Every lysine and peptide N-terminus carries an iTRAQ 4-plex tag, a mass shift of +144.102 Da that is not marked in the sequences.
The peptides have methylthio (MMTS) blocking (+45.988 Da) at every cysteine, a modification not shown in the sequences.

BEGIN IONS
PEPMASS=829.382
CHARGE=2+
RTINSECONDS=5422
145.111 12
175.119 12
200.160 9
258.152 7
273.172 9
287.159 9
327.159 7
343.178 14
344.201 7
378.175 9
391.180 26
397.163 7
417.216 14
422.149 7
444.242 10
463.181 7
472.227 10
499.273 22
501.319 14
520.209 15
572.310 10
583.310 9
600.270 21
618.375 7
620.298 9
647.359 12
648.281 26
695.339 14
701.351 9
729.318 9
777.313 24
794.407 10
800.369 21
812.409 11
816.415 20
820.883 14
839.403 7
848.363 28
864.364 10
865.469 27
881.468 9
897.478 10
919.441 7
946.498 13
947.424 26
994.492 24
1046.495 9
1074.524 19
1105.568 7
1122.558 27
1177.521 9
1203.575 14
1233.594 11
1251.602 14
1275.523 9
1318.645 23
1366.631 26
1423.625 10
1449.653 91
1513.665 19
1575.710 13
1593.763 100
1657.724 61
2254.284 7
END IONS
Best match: MDEQEAVFM[Oxidation]IER
Chance of being right: 0.60
Alternatives: M[Oxidation]DEQEAVFMIER (confidence 0.40)
Same sequence; the site is what is uncertain.
Organism: Acidithiobacillus ferrooxidans | Observed mass: 1656.749 Da
Explained peaks, taking the likeliest candidate: 175.119 = y1, 881.468 = y7, 391.180 = b2, 648.281 = b4, 777.313 = b5, 848.363 = b6, 947.424 = b7, 647.359 = y5-CH4SO, 946.498 = y8-CH4SO, 919.441 = a7, 820.883 = precursor-NH3^2, 145.111 = intact tag

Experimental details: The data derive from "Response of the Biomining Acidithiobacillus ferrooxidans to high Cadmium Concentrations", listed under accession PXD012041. The material is from Acidithiobacillus ferrooxidans ATCC 53993. Proteins were cut into peptides with trypsin. Acquired on TripleTOF 5600.